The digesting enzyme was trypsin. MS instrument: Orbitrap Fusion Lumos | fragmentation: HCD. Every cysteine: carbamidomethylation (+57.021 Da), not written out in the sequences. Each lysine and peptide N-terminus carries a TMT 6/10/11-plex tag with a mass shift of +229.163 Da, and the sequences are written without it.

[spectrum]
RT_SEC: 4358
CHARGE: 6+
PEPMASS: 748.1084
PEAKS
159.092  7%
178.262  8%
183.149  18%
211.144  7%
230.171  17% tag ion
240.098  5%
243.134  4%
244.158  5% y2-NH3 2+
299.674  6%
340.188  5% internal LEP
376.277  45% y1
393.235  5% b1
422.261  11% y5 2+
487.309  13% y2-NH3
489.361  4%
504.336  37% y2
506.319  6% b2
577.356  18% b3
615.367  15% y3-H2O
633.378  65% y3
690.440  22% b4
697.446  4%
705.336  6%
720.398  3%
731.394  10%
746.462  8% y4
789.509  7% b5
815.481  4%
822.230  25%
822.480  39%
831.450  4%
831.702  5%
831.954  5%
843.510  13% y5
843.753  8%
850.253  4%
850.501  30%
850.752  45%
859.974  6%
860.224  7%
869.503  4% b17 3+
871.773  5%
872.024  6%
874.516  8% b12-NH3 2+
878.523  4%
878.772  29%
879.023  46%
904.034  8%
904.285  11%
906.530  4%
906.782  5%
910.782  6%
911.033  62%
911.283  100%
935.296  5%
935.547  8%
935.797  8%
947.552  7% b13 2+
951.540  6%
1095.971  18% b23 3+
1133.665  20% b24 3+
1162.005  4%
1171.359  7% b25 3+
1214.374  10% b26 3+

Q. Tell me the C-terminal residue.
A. Lysine, symbol K.

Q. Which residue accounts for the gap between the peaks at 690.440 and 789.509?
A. The spacing of 99.069 matches valine (V), whose residue mass is 99.068.

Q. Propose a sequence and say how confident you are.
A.
1. YIAIVSTTVETKEPEKEIRPALELLEPIEQK (prob. 99%)

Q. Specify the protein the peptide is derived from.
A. Rab GDP dissociation inhibitor (Gdi2, G3GR73), residues 349 to 379 (shared; other genes: 3).